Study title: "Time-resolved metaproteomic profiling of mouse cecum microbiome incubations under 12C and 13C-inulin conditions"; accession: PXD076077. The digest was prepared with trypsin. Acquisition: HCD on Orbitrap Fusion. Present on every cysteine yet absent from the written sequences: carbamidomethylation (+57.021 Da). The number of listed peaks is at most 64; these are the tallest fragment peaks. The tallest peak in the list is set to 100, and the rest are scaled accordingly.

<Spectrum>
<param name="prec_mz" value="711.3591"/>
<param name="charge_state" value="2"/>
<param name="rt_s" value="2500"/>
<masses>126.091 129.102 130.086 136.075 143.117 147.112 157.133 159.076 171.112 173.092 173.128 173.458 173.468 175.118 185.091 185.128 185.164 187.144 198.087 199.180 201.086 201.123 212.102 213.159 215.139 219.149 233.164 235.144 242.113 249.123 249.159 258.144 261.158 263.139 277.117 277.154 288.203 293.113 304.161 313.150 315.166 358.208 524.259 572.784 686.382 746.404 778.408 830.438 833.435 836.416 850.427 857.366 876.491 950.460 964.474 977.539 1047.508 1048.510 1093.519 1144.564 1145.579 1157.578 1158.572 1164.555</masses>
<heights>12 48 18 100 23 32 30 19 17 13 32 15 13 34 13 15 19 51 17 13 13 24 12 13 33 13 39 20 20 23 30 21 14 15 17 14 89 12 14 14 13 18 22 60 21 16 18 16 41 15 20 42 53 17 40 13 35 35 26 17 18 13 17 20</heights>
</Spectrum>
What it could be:
1. FESMQIGLASPNK | favoured
2. LYPPSAEYPDLR with an M+1 precursor | outside chance
Another sequence also explains some of the peaks.
Peak assignments, assuming the first:
y1 147.112
y2 261.158
y3 358.208
y7 686.382
b2 277.117
y1-H2O 129.102
y1-NH3 130.086
a2 249.123
Likely co-fragmented peptide: TGTAEMSSILEER/2 at m/z 712.34, with b2 159.076, y1 175.118, y2 304.161, y6 746.404, y7 833.435, y8 964.474, y9 1093.519, y10 1164.555